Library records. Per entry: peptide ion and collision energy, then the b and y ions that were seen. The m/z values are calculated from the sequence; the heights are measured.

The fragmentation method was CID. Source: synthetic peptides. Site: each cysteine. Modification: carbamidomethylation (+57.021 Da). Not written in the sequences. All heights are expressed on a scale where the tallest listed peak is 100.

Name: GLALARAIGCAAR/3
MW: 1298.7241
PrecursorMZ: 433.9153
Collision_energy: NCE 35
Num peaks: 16
171.113 10 b2
242.150 9 b3
267.626 2 y5^2
317.193 1 y3
327.208 4 b7^2
355.234 6 b4
383.750 15 b8^2
412.261 3 b9^2
426.271 1 b5
473.256 26 y9^2
477.224 2 y4
492.276 2 b10^2
529.798 34 y10^2
534.245 17 y5
565.317 100 y11^2
653.409 3 b7

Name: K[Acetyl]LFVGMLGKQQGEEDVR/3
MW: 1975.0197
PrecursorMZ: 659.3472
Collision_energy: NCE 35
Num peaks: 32
274.187 15 y2
284.197 8 b2
389.214 1 y3
431.265 18 b3
480.723 1 y8^2
508.802 2 b9^2
518.257 3 y4
530.334 7 b4
544.770 3 y9^2
572.831 14 b10^2
587.355 2 b5
629.823 6 y11^2
636.860 9 b11^2
647.299 8 y5
695.343 5 y12^2
704.321 9 y6
718.396 3 b6
723.854 43 y13^2
729.892 3 b13^2
773.388 31 y14^2
794.414 1 b14^2
831.480 5 b7
832.380 4 y7
846.922 100 y15^2
851.927 14 b15^2
888.501 2 b8
901.461 1 b16^2
903.464 8 y16^2
960.438 3 y8
1016.596 2 b9
1144.655 1 b10
1272.713 2 b11

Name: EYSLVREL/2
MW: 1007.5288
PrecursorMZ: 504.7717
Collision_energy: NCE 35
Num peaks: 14
261.145 3 y2
293.113 6 b2
358.719 8 y6^2
380.145 2 b3
417.246 100 y3
439.224 21 b7^2
440.250 5 y7^2
493.229 2 b4
516.314 60 y4
592.298 3 b5
629.398 9 y5
716.430 20 y6
748.399 3 b6
877.441 4 b7

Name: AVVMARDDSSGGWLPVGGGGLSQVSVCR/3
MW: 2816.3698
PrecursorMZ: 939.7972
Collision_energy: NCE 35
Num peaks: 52
335.150 10 y2
434.218 5 y3
521.250 30 y4
531.772 2 y10^2
588.793 9 y12^2
620.318 14 y5
628.360 3 b6
638.327 4 y13^2
666.804 21 b13^2
686.854 100 y14^2
723.346 34 b14^2
743.387 37 b7
748.377 13 y6
771.872 5 b15^2
821.406 17 b16^2
835.409 29 y7
836.435 13 y16^2
849.917 7 b17^2
858.414 8 b8
864.946 7 y17^2
878.428 9 b18^2
893.457 7 y18^2
906.939 5 b19^2
945.446 2 b9
948.493 4 y8
991.991 8 b21^2
1005.515 6 y9
1032.478 5 b10
1035.507 7 b22^2
1038.002 2 y21^2
1062.536 9 y10
1089.499 4 b11
1095.516 5 y22^2
1099.537 13 b23^2
1119.557 11 y11
1146.521 10 b12
1149.071 24 b24^2
1173.566 3 y23^2
1176.579 28 y12
1192.587 25 b25^2
1209.085 3 y24^2
1242.121 7 b26^2
1274.605 4 y25^2
1275.647 6 y13
1322.136 3 b27^2
1324.139 3 y26^2
1332.600 21 b13
1372.700 49 y14
1373.674 32 y27^2
1445.684 44 b14
1485.784 3 y15
1641.805 6 b16

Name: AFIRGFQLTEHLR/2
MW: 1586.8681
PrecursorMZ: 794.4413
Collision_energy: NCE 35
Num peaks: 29
288.203 7 y2
332.197 6 b3
425.262 58 y3
448.751 1 y7^2
488.298 28 b4
517.793 3 b9^2
545.319 3 b5
550.796 1 y9^2
554.305 12 y4
582.314 4 b10^2
628.847 8 y10^2
650.844 51 b11^2
655.352 25 y5
685.389 17 y11^2
692.388 7 b6
707.385 29 b12^2
758.923 10 y12^2
768.436 31 y6
820.446 8 b7
896.495 19 y7
933.531 15 b8
1034.578 12 b9
1043.563 12 y8
1100.585 83 y9
1163.621 100 b10
1256.686 1 y10
1300.680 17 b11
1369.770 3 y11
1413.764 31 b12